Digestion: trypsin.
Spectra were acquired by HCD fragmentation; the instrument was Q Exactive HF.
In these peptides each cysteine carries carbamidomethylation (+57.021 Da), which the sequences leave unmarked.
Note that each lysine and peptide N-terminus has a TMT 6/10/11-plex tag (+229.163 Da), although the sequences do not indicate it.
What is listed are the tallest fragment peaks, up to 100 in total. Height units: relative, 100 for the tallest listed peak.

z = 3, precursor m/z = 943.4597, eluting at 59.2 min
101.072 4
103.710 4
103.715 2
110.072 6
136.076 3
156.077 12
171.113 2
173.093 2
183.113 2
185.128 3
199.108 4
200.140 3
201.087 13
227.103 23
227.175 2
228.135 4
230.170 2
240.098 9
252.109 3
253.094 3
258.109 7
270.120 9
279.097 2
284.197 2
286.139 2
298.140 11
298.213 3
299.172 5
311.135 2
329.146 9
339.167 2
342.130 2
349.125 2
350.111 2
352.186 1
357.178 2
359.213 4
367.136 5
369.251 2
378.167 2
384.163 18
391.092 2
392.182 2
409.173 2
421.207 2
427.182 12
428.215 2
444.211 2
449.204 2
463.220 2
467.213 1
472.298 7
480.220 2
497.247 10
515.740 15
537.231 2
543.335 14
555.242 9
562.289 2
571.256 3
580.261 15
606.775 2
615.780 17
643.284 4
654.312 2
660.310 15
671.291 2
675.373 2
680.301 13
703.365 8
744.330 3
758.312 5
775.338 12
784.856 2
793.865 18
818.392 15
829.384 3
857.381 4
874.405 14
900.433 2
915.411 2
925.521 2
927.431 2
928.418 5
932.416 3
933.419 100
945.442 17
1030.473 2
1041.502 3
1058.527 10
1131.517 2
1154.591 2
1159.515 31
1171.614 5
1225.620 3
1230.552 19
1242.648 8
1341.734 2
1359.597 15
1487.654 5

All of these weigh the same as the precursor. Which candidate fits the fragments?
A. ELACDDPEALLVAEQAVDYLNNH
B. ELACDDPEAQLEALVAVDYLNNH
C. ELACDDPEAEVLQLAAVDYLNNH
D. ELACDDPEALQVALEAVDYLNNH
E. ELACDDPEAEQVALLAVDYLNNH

(E)
b and y ions that find a matching peak: 17 for A, 17 for B, 18 for C, 17 for D and 22 for E.

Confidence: 99%
Marked peaks: 156.077 (y1 +H), 270.120 (y2 +N), 384.163 (y3 +N), 497.247 (y4 +L), 660.310 (y5 +Y), 775.338 (y6 +D), 874.405 (y7 +V), 945.442 (y8 +A), 1058.527 (y9 +L), 1171.614 (y10 +L), 1242.648 (y11 +A), 359.213 (b1 +E), 472.298 (b2 +L), 543.335 (b3 +A), 703.365 (b4 +C), 818.392 (b5 +D), 933.419 (b6 +D), 1030.473 (b7 +P), 1159.515 (b8 +E), 1230.552 (b9 +A), 1359.597 (b10 +E), 1487.654 (b11 +Q), 252.109 (y2-H2O), 253.094 (y2-NH3), 367.136 (y3-NH3), 480.220 (y4-NH3), 643.284 (y5-NH3), 758.312 (y6-NH3), 857.381 (y7-NH3), 927.431 (y8-H2O), 928.418 (y8-NH3), 1041.502 (y9-NH3), 1154.591 (y10-NH3), 1225.620 (y11-NH3), 915.411 (b6-H2O), 675.373 (a4), 1131.517 (a8), 171.113 (int(VA)), 173.093 (int(EA-CO)), 185.128 (int(LA)), 199.108 (int(PE-CO)), 200.140 (int(QV-CO)), 201.087 (int(EA)), 227.103 (int(PE)), 227.175 (int(LL)), 228.135 (int(QV)), 240.098 (int(EQ-H2O)), 258.109 (int(EQ)), 279.097 (int(DY)), 284.197 (int(VAL)), 286.139 (int(AVD)), 298.140 (int(PEA)), 298.213 (int(ALL)), 299.172 (int(QVA)), 311.135 (int(AEQ-H2O)), 329.146 (int(AEQ)), 339.167 (int(EQV-H2O)), 342.130 (int(DPE)), 357.178 (int(EQV)), 369.251 (int(ALLA)), 378.167 (int(VDY)), 391.092 (int(CDD)), 392.182 (int(DYL)), 427.182 (int(PEAE)), 428.215 (int(AEQV)), 449.204 (int(AVDY)), 555.242 (int(PEAEQ)), 654.312 (int(PEAEQV)), 101.072 (imm Q), 110.072 (imm H), 136.076 (imm Y), 230.170 (cleaved tag)